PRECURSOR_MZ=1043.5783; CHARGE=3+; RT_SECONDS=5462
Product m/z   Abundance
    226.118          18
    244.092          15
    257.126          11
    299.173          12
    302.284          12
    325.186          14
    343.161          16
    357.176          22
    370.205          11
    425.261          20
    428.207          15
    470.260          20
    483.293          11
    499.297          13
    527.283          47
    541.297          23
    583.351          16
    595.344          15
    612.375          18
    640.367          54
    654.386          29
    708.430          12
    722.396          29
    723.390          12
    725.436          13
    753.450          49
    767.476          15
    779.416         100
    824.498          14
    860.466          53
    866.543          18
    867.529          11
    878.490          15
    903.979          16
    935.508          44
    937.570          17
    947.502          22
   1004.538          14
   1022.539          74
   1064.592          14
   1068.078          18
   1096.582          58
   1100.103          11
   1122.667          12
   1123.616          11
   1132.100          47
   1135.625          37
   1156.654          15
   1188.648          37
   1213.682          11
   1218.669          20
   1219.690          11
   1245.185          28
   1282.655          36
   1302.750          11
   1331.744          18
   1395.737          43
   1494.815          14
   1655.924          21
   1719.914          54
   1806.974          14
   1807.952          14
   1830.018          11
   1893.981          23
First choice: LAVGGEILLAGGAISSPQVLM[+15.9949]LSGVGPAEHLR - 99%
PTMs: oxidation on M21
Molecular formula: C138H234N38O42S
Theoretical neutral mass: 3127.7064 Da
Share of listed intensity explained: 79%
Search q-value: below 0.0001
Protein: Glucose-methanol-choline oxidoreductase N-terminal domain-containing protein (Esi_0003_0214, D7FW40)
Protein positions: 301-332
Organism: Ectocarpus siliculosus
Peak assignments:
y7	779.416
y10	1022.539
y22++	1096.582
y16	1719.914
b7	640.367
y16++	860.466
b8	753.450
y23++	1132.100
b6	527.283
y9	935.508
y13	1395.737
y11	1135.625
y24++	1188.648
y12	1282.655
y6	722.396
y25++	1245.185
y18	1893.981
y18++	947.502
GGEI internal	357.176
y16-CH4SO	1655.924
y12-CH4SO	1218.669
y3	425.261
y21++	1068.078
PQ internal	226.118
y13-CH4SO	1331.744
a7	612.375
b9	866.543
b10	937.570
y17++	903.979
VGGE internal	343.161
GGE internal	244.092
y8	878.490
y10-H2O	1004.538
y14	1494.815
y17	1806.974
PQV internal	325.186
b13	1122.667
LAGG internal	299.173
b20-NH3	1830.018
y23-CH4SO++	1100.103
AGGA internal	257.126

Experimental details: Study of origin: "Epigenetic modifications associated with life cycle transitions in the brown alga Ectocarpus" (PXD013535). Sample species: Ectocarpus siliculosus. Sample conditions: strain: Ec32; material: histones from isolated nuclei; extract: acid-extracted histones, SDS-PAGE gel band, protease digest. Protein digestion was performed with trypsin. The instrument was Q Exactive HF-X, and the fragmentation method was HCD.